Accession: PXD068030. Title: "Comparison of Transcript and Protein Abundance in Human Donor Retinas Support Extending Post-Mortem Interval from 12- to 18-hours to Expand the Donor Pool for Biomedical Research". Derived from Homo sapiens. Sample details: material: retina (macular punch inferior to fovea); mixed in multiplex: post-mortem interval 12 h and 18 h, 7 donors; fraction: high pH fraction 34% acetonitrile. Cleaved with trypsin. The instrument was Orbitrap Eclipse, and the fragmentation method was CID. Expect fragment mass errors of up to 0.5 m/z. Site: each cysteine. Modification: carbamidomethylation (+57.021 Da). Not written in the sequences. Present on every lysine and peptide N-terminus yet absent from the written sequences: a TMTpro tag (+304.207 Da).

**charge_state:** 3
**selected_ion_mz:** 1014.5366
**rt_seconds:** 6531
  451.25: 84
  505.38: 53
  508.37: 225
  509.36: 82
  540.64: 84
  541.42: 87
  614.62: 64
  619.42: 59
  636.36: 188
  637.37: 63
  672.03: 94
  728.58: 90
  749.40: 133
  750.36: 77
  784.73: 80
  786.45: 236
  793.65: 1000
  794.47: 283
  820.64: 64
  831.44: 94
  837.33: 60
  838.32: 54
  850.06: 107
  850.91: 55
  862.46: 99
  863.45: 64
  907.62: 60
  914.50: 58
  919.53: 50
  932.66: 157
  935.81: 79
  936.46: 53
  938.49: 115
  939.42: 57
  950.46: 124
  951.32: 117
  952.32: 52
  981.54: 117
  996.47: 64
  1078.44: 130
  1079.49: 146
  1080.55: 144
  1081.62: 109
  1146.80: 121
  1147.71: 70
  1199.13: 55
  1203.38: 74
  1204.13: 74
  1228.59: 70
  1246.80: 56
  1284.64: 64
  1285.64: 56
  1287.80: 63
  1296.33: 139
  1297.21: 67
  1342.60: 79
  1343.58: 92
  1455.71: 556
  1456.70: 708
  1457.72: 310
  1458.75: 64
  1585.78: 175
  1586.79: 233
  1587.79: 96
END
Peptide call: VLCQ[+0.9840]GFAFDIPGFYDSGLLQGK
P(correct): 85%
Molecular formula: C129[13C]14H215N27[15N]4O39S
Calculated monoisotopic mass: 3040.5865 Da
Explained intensity: 47%
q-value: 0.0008
Protein match: Ribosyldihydronicotinamide dehydrogenase [quinone] (NQO2, P16083)
Measured neutral mass: 3040.588 Da
Residues whose order the peaks leave open: V1-G5, F6-A7, P11-F13, Y14-S16
Marked peaks:
mz,ion
451.25,y1
508.37,y2
636.36,y3
749.40,y4
862.46,y5
919.53,y6
1284.64,y9
1585.78,y12
793.65,y12^2
850.06,y13^2
907.62,y14^2
863.45,b5
541.42,b7^2
1228.59,b8
1343.58,b9
1456.70,b10
1296.33,b21^2
619.42,y3-NH3
509.36,y2 isotope
637.37,y3 isotope
750.36,y4 isotope
1285.64,y9 isotope
1457.72,b10 isotope